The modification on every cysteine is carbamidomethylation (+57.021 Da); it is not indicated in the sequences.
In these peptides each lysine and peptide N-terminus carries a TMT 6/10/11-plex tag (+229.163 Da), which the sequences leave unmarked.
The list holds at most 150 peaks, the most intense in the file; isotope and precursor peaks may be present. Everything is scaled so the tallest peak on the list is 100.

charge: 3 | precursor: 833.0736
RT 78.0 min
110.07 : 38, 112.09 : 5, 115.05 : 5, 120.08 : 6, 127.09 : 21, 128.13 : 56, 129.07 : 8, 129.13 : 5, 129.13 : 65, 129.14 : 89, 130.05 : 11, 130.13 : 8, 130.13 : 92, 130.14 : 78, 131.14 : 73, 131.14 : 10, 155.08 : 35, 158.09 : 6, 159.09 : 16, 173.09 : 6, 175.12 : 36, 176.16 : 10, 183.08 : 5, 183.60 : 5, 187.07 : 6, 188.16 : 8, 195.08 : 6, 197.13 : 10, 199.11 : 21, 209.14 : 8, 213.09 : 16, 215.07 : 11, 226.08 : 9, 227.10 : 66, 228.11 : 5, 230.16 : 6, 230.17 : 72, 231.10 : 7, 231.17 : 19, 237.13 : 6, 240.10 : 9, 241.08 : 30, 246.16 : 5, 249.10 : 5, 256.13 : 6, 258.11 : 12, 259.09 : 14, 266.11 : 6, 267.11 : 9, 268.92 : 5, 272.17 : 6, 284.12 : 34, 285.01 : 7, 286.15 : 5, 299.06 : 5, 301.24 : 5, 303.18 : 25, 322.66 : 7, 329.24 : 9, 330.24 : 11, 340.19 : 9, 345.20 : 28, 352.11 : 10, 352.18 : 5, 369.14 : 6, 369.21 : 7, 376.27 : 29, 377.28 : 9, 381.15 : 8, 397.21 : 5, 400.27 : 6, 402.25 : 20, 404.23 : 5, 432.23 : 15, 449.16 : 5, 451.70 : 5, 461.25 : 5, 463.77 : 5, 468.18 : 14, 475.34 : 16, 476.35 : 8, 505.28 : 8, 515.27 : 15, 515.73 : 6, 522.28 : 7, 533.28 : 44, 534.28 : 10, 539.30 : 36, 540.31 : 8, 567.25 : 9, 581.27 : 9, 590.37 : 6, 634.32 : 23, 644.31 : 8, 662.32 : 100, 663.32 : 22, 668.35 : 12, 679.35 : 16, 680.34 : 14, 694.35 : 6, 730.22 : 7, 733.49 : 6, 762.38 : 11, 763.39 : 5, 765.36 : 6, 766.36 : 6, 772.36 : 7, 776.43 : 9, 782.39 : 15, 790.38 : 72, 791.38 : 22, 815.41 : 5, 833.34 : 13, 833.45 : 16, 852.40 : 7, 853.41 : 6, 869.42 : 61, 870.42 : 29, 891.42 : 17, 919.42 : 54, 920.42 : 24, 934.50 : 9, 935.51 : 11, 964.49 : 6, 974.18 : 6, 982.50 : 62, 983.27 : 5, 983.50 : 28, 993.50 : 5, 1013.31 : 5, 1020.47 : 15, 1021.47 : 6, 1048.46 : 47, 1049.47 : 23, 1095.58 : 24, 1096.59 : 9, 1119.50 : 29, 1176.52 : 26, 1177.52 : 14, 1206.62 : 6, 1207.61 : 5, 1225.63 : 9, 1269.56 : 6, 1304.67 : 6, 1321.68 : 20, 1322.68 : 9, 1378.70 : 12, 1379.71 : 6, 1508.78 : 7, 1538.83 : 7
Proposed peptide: DSTEQEEAGPEILSNEHVGAR
Confidence in the match: secure, 99%
Alternative assignments: none close
Intensity explained: 80%
Cleavages seen: 19 of 20
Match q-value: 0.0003
Observed mass: 2496.199 Da
Labelled peaks: 175.12 is y1, 246.16 is y2, 303.18 is y3, 402.25 is y4, 539.30 is y5, 668.35 is y6, 782.39 is y7, 869.42 is y8, 982.50 is y9, 1095.58 is y10, 1321.68 is y12, 1378.70 is y13, 345.20 is b1, 432.23 is b2, 533.28 is b3, 662.32 is b4, 790.38 is b5, 919.42 is b6, 1048.46 is b7, 1119.50 is b8, 1176.52 is b9, 158.09 is y1-NH3, 286.15 is y3-NH3, 522.28 is y5-NH3, 765.36 is y7-NH3, 852.40 is y8-NH3, 964.49 is y9-H2O, 1206.62 is y11-H2O, 515.27 is b3-H2O, 644.31 is b4-H2O, 772.36 is b5-H2O, 404.23 is a2, 505.28 is a3, 634.32 is a4, 762.38 is a5, 891.42 is a6, 1020.47 is a7, 127.09 is internal GP-CO, 129.07 is internal AG, 155.08 is internal GP, 199.11 is internal PE-CO, 209.14 is internal HV-CO, 213.09 is internal TE-H2O, 227.10 is internal PE, 231.10 is internal TE, 237.13 is internal HV, 240.10 is internal EQ-H2O, 241.08 is internal EE-H2O, 249.10 is internal EH-H2O, 258.11 is internal EQ, 259.09 is internal EE, 266.11 is internal GPE-H2O, 267.11 is internal EH, 284.12 is internal GPE, 340.19 is internal PEI, 381.15 is internal NEH, 397.21 is internal GPEI, 468.18 is internal SNEH, 110.07 is Imm-H, 112.09 is Imm-R-NH3, 230.17 is whole tag, 128.13 is reporter, 129.13 is reporter, 129.13 is reporter, 129.14 is reporter, 130.13 is reporter, 130.13 is reporter, 130.14 is reporter, 131.14 is reporter, 131.14 is reporter, 228.11 is internal PE isotope, 231.17 is whole tag isotope, 534.28 is b3 isotope, 540.31 is y5 isotope, 663.32 is b4 isotope, 763.39 is a5 isotope, 791.38 is b5 isotope, 870.42 is y8 isotope, 920.42 is b6 isotope, 983.50 is y9 isotope, 1021.47 is a7 isotope, 1049.47 is b7 isotope, 1096.59 is y10 isotope, 1177.52 is b9 isotope, 1322.68 is y12 isotope, 1379.71 is y13 isotope

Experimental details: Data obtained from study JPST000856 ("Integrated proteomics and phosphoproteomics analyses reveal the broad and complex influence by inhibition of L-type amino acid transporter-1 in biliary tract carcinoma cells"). Species sampled: Homo sapiens. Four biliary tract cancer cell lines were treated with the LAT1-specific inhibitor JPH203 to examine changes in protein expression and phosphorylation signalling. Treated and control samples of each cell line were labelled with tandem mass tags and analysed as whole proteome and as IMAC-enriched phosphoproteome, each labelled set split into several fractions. Sample conditions: strain: KKU-100; material: biliary tract cancer cells; extract: whole proteome. Peptides were generated by digestion with trypsin. Note that the instrument was Q Exactive.